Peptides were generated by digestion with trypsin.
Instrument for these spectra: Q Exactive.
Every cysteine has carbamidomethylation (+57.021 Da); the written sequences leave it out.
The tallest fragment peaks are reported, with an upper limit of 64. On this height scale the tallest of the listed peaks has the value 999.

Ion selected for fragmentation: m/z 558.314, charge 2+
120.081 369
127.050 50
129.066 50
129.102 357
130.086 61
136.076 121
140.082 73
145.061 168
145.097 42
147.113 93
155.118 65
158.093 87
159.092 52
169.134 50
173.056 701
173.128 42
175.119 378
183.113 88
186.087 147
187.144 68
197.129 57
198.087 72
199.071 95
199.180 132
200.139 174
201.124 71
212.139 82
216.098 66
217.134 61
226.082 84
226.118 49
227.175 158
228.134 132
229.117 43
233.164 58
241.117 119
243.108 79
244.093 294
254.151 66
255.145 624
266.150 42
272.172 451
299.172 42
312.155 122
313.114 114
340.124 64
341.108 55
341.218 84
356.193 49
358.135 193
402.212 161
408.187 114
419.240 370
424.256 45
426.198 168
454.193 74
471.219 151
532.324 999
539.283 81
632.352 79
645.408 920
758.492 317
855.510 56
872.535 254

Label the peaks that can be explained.
y1 at 175.12; y2 at 272.17; y3 at 419.24; y4 at 532.32; y5 at 645.41; y6 at 758.49; y7 at 872.54; b2 at 173.06; b3 at 244.09; b4 at 358.14; b5 at 471.22; y1-NH3 at 158.09; y2-NH3 at 255.15; y3-NH3 at 402.21; y7-NH3 at 855.51; b3-H2O at 226.08; b4-H2O at 340.12; b4-NH3 at 341.11; b5-NH3 at 454.19; a2 at 145.06; a3 at 216.10; int. GA at 129.07; int. AN at 186.09; int. LI-CO at 199.18; int. NL-CO at 200.14; int. LI at 227.18; int. NL at 228.13; int. GAN at 243.11; int. ANL at 299.17; int. NLI at 341.22; int. GANL at 356.19; immonium F at 120.08

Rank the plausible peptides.
1. DGANLILFPR [99%]